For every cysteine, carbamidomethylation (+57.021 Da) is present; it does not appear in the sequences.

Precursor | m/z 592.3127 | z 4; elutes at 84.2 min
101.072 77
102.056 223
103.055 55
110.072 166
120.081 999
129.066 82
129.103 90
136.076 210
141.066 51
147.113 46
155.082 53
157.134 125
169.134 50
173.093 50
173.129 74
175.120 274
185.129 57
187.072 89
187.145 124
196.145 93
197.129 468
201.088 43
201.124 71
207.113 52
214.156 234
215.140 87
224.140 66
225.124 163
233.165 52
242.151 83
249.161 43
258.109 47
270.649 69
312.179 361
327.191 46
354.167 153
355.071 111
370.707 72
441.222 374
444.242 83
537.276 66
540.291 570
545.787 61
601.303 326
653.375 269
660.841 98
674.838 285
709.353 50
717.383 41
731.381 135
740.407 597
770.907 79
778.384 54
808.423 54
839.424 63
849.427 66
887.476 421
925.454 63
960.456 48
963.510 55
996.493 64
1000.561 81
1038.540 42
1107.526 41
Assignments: {"imm. F": 120.081, "y6": 740.407, "y4": 540.291, "y7": 887.476, "y3": 441.222, "y2": 312.179, "b11-18^2": 601.303, "b12-18^2": 674.838, "y1": 175.120, "y5": 653.375, "a2": 214.156, "imm. E": 102.056, "imm. H": 110.072, "b2-17": 225.124, "b3-17": 354.167, "b19^3": 731.381, "internal GE": 187.072, "b2": 242.151, "y7^2": 444.242, "internal AG": 129.066, "y8": 1000.561, "y12^2": 770.907, "a1": 101.072, "internal SL-28": 173.129, "y6^2": 370.707, "internal SL": 201.124, "y4^2": 270.649, "b10-18^2": 537.276, "b2-18": 224.140, "b17^2": 963.510, "b8-18": 808.423, "b7-18": 709.353, "internal EA-28": 173.093, "internal EAG": 258.109, "y5^2": 327.191, "internal EA": 201.088}
First choice: QLEAGEVVHQQFLFSLVEHR [0.99]
Modified residues: none; Cleavages seen: 10 of 19; Source protein: Metastasis-associated in colon cancer protein 1 (MACC1, Q6ZN28); Protein positions: 459-478; Measured neutral mass: 2365.222 Da; Order taken from the database: Q1-L2, E3-V8, H9-F12

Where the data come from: This sample is of Homo sapiens origin. Sample details: material: bladder tissue; method: LC-MS/MS, Q Exactive HF. The digestion used trypsin. Fragmentation mode: HCD.